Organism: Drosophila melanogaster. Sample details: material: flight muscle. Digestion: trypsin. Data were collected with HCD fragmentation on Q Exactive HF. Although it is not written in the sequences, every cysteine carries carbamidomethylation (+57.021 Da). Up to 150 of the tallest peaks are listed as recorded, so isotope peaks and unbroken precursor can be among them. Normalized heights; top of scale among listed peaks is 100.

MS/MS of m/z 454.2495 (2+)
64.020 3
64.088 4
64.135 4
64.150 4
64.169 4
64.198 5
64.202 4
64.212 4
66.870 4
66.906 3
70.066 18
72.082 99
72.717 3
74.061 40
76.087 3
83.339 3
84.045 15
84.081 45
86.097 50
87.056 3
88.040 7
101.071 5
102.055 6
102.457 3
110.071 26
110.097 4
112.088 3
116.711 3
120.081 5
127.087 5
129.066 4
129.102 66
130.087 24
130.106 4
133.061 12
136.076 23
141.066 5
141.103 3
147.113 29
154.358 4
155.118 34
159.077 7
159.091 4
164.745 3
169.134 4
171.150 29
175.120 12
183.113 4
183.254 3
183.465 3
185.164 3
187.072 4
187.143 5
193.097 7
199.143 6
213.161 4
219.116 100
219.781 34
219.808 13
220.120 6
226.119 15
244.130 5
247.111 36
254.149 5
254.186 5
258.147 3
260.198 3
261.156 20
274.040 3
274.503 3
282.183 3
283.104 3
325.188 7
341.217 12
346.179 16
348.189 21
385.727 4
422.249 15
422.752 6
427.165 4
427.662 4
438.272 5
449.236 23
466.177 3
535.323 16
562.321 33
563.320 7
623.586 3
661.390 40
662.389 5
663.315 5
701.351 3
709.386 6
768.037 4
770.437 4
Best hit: M(+15.99)VVLTSNK
How sure: 99%
Alternatives: nothing close
Modifications: oxidation on M1 | Calculated mass: 906.4845 Da | Share of listed intensity explained: 59% | Protein: LD07162p (vig, Q9V426) | Position in protein: 329-336 | Species: Drosophila melanogaster | Measured neutral mass: 906.484 Da
Peak labels:
* 72.082 = imm(V)
* 74.061 = imm(T)
* 84.081 = imm(K-NH3)
* 86.097 = imm(L/I)
* 87.056 = imm(N)
* 129.102 = y(1)-H2O
* 130.087 = y(1)-NH3
* 130.106 = y(1)-H2O M+1
* 147.113 = y(1)
* 183.113 = b(2)-CH4SO
* 185.164 = VL-CO internal
* 213.161 = VL internal
* 219.116 = a(2)
* 220.120 = a(2) M+1
* 244.130 = y(2)-NH3
* 247.111 = b(2)
* 261.156 = y(2)
* 282.183 = b(3)-CH4SO
* 346.179 = b(3)
* 348.189 = y(3)
* 422.249 = parent-CH4SO 2+
* 422.752 = parent-CH4SO 2+ M+1
* 449.236 = y(4)
* 562.321 = y(5)
* 563.320 = y(5) M+1
* 661.390 = y(6)
* 662.389 = y(6) M+1
Apparently also in the isolation window: VVSSPPPPK (2+), giving b(2) 199.143, y(3) 341.217, y(4) 438.272, y(5) 535.323, y(7) 709.386